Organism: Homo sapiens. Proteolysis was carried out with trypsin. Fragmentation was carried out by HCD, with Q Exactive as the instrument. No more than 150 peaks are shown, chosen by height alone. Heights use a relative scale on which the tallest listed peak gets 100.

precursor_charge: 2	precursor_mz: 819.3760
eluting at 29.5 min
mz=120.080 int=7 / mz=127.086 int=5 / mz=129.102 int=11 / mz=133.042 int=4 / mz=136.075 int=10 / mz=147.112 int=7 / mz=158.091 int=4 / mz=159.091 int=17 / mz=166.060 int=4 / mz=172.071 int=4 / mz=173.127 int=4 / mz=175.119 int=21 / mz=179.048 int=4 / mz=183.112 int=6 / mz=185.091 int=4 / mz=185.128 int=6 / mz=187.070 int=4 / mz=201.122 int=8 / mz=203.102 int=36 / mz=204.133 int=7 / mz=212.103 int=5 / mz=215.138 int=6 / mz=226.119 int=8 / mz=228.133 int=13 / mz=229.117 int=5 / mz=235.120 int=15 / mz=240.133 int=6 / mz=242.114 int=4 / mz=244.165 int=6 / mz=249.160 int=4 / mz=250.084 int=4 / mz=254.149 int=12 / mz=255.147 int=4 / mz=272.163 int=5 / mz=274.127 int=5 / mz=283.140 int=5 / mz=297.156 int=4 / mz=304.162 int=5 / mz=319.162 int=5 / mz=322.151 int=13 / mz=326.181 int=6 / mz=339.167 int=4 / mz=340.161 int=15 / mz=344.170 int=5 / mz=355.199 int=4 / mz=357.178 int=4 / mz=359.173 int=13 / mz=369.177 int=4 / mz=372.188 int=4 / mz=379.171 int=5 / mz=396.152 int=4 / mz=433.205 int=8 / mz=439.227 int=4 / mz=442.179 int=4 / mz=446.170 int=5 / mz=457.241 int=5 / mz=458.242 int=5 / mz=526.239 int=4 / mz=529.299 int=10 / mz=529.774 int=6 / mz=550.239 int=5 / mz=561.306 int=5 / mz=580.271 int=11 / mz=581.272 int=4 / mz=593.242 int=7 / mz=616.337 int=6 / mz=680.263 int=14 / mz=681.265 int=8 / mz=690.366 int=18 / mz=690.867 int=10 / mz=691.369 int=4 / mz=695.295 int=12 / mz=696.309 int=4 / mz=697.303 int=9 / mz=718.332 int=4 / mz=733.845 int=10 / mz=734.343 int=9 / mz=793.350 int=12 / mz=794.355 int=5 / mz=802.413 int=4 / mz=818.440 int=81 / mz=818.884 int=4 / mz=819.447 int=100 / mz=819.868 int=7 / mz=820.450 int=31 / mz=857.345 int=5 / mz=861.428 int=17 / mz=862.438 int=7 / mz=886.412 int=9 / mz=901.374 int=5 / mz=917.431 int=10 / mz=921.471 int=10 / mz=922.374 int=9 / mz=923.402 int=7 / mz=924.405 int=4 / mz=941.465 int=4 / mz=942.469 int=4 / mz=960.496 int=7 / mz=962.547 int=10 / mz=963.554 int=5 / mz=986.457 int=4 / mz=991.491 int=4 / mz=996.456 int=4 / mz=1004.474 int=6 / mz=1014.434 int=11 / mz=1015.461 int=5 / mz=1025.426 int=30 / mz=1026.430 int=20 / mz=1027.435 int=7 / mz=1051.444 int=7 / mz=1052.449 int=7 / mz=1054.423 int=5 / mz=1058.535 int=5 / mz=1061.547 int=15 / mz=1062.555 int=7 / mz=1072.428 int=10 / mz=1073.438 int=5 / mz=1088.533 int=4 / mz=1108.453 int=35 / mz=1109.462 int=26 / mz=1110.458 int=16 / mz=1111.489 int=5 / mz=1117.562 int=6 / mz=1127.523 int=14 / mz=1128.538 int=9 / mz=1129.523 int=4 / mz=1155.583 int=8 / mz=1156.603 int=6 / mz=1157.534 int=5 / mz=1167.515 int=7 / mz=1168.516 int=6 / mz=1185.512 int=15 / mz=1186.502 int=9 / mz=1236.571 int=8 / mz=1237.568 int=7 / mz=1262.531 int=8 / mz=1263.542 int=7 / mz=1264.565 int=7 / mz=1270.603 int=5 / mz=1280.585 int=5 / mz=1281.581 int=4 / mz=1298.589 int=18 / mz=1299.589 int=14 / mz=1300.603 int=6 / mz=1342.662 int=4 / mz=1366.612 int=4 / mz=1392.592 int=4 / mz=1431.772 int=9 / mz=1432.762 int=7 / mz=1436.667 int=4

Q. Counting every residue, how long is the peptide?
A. Peptide length = 16 residues.

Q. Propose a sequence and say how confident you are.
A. GNPGSHFC[Carbamidomethyl]GGTLIHPS
How sure: 99%

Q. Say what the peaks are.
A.
| m/z | ion |
|---|---|
| 203.10 | y2 |
| 340.16 | y3 |
| 941.47 | y9 |
| 1088.53 | y10 |
| 733.85 | y14++ |
| 172.07 | b2 |
| 550.24 | b6 |
| 697.30 | b7 |
| 857.35 | b8 |
| 1072.43 | b11 |
| 1185.51 | b12 |
| 1298.59 | b13 |
| 718.33 | b14++ |
| 185.09 | y2-H2O |
| 322.15 | y3-H2O |
| 396.15 | b5-NH3 |
| 1054.42 | b11-H2O |
| 1167.52 | b12-H2O |
| 1280.59 | b13-H2O |
| 1270.60 | a13 |
| 120.08 | immonium F |
| 133.04 | immonium C(cam) |
| 734.34 | y14++ isotope |
| 942.47 | y9 isotope |
| 1073.44 | b11 isotope |
| 1168.52 | b12-H2O isotope |
| 1281.58 | b13-H2O isotope |
| 1299.59 | b13 isotope |
| 1300.60 | b13 2nd isotope |

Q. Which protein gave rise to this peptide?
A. Myeloblastin (PRTN3, P24158), residues 49 to 64.

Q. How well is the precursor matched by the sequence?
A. By calculation the m/z is 819.3781, which means an error of -2.5 ppm.

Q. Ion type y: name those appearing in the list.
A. y2, y3, y9, y10 and y14.